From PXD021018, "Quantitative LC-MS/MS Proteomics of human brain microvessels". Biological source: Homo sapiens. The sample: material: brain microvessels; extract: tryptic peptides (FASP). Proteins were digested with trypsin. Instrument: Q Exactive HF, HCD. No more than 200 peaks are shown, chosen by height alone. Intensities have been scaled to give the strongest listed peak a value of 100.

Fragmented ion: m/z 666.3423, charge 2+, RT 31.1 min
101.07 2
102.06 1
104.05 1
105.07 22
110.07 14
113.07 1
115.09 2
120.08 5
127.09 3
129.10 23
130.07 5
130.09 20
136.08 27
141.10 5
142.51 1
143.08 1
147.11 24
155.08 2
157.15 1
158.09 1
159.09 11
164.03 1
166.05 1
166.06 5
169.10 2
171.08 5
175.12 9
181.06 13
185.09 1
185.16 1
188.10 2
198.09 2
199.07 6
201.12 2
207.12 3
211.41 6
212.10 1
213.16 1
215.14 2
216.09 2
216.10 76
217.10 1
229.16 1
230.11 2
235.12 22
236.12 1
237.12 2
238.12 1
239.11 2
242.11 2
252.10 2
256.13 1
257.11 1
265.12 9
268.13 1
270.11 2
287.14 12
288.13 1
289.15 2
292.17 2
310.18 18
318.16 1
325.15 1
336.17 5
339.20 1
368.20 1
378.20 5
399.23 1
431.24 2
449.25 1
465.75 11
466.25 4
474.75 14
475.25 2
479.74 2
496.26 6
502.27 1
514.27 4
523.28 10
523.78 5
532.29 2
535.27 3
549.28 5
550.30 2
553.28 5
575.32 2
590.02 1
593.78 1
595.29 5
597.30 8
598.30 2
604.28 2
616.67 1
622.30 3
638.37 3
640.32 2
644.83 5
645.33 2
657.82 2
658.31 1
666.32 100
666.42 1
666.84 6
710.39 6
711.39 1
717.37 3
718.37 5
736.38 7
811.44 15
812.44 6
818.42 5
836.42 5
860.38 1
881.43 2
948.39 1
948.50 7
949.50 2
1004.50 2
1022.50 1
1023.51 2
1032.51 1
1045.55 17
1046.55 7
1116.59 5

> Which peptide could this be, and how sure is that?
SQAPHTITWYK 99%

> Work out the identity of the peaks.
- 101.07: imm Q
- 110.07: imm H
- 129.10: y1-18
- 130.09: y1-17
- 136.08: imm Y
- 141.10: internal-AP-28
- 147.11: y1
- 159.09: imm W
- 169.10: internal-AP
- 188.10: a2
- 198.09: b2-18
- 199.07: b2-17
- 207.12: internal-PH-28
- 215.14: internal-TI
- 216.10: b2
- 217.10: b2 M+1
- 235.12: internal-PH
- 236.12: internal-PH M+1
- 239.11: internal-HT
- 270.11: b3-17
- 287.14: b3
- 288.13: internal-TW
- 292.17: y2-18
- 310.18: y2
- 318.16: internal-PHT-18
- 336.17: internal-PHT
- 449.25: internal-PHTI
- 465.75: y7-18(2+)
- 466.25: y7-18(2+) M+1
- 474.75: y7(2+)
- 475.25: y7(2+) M+1
- 496.26: y3
- 514.27: y8-18(2+)
- 523.28: y8(2+)
- 523.78: y8(2+) M+1
- 550.30: internal-PHTIT
- 597.30: y4
- 598.30: y4 M+1
- 604.28: b6-18
- 622.30: b6
- 710.39: y5
- 711.39: y5 M+1
- 717.37: b7-18
- 736.38: internal-PHTITW
- 811.44: y6
- 812.44: y6 M+1
- 818.42: b8-18
- 836.42: b8
- 948.50: y7
- 949.50: y7 M+1
- 1004.50: b9-18
- 1022.50: b9
- 1045.55: y8
- 1046.55: y8 M+1
- 1116.59: y9

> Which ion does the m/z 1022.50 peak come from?
The peak at m/z 1022.50 is assigned to b9, which represents the first 9 residues (SQAPHTITW), charge 1+.

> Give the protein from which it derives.
Basement membrane-specific heparan sulfate proteoglycan core protein (HSPG2, P98160), residues 2559 to 2569.

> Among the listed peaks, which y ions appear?
y1, y2, y3, y4, y5, y6, y7, y8 and y9.